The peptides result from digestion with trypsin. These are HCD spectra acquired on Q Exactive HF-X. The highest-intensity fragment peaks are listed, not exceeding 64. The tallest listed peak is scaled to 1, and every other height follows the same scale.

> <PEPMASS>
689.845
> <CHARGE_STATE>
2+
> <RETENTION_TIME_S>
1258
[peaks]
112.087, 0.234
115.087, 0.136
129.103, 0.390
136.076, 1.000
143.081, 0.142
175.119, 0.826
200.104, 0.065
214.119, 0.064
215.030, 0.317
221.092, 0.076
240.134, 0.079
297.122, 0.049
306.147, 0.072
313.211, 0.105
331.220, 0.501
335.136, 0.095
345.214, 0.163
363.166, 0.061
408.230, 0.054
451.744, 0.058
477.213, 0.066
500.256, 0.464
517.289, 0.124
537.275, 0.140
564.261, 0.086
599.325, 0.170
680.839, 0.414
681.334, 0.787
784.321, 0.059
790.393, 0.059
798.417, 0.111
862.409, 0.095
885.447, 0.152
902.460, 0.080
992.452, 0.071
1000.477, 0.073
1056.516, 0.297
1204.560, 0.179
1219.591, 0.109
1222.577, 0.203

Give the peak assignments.
175.119 y1+ +R; 331.220 y2+ +R; 517.289 y4+ +GE; 408.230 y7++ +QAV; 451.744 y8++ +S; 537.275 y10++ +GN; 143.081 b2+ +AA; 306.147 b3+ +Y; 363.166 b4+ +G; 477.213 b5+ +N; 862.409 b9+; 1204.560 b12+ +GER; 313.211 y2-H2O+; 500.256 y4-NH3+; 599.325 y5-NH3+; 798.417 y7-NH3+; 885.447 y8-NH3+; 1056.516 y10-NH3+; 1219.591 y11-NH3+; 115.087 a2+; 680.839 parent-H2O++; 681.334 parent-NH3++; 200.104 int(QA); 221.092 int(YG); 335.136 int(YGN); 112.087 Imm-R-NH3; 136.076 Imm-Y

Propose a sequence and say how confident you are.
AAYGNSQAVGERR
Conf.: very high, 99%

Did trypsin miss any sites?
Missed cleavage count: 1; located after R12.

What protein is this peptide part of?
Probable JmjC domain-containing histone demethylation protein 2C (Jmjd1c, Q69ZK6), residues 479 to 491.

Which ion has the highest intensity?
Assignment for m/z 136.076: Imm-Y, i.e. the immonium ion of tyrosine.